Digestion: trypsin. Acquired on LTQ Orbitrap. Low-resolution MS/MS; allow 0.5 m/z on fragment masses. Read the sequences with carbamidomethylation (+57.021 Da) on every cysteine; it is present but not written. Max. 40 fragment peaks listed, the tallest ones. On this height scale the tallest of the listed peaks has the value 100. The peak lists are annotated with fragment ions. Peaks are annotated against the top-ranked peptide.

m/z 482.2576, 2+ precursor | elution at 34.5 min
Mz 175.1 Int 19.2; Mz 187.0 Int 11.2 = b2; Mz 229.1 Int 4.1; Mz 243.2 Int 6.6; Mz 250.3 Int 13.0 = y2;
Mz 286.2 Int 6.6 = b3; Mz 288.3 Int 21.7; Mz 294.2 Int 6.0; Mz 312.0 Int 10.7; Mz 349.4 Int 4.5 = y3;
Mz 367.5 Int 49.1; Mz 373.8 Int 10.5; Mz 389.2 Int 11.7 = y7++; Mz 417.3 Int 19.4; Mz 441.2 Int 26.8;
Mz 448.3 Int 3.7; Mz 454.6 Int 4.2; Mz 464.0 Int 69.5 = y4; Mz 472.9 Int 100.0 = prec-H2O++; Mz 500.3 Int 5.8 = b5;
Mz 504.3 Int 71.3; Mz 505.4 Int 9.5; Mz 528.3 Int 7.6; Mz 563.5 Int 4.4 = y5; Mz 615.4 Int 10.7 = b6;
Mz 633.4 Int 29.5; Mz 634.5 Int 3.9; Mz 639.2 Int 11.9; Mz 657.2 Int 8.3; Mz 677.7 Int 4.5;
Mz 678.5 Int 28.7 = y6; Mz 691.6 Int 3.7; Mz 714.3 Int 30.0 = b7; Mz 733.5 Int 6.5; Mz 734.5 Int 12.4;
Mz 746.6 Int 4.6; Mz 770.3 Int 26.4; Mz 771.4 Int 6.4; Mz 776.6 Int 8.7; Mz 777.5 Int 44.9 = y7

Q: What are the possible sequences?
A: GEVDVDVPK(+6)
Posterior probability: 99%
Alternatives: none in contention

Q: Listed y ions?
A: y2, y3, y4, y5, y6 and y7.

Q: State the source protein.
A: AHNAK nucleoprotein (Ahnak, E9Q616), residues 2386 to 2394.